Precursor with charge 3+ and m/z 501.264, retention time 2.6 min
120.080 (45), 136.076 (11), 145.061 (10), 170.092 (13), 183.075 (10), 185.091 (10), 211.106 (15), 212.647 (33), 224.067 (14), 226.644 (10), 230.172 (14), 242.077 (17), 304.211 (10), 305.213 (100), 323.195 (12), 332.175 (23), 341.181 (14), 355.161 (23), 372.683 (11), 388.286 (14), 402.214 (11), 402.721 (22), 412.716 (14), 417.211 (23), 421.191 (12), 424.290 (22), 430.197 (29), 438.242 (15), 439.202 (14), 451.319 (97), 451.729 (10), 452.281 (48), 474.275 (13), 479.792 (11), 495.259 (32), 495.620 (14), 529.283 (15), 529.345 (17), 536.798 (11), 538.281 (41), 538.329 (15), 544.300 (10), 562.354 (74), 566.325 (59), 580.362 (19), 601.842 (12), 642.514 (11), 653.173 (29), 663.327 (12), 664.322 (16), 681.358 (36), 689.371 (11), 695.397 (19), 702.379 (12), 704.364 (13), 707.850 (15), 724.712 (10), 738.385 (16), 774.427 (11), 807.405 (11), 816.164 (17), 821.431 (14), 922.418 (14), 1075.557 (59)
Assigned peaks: 120.08 -> imm(F), 224.07 -> internal-DGS(-18.01)-H2O, 242.08 -> internal-DGS(-18.01), 305.21 -> cleaved tag, 402.21 -> y5-H2O^2+, 424.29 -> a1, 451.32 -> y1, 452.28 -> b1, 495.26 -> p-H2O^3+, 538.33 -> a2, 562.35 -> y2-H2O, 566.33 -> b2, 580.36 -> y2, 664.32 -> b3-NH3, 681.36 -> b3, 695.40 -> y3, 738.39 -> b4, 807.41 -> b5, 821.43 -> y5, 922.42 -> b6
Proposed peptide: (+304.21)-FNDGS(-18.01)DEK(+304.21) [80%]; (+304.21)-FNDGSD(-18.01)EK(+304.21) [10%]
Too few site-determining ions to place the modification firmly.
From protein: ATP synthase F(1) complex subunit alpha, mitochondrial (ATP5F1A, P25705); Residues: 232-239

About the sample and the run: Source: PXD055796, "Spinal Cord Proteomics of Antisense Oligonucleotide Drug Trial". The biological source of the sample is Homo sapiens. Sample details: run type: fraction series; material: spinal cord tissue; extract: high-pH reversed-phase peptide fraction; fraction: 58. Protease used: trypsin. Spectra were recorded on Orbitrap Astral using HCD fragmentation.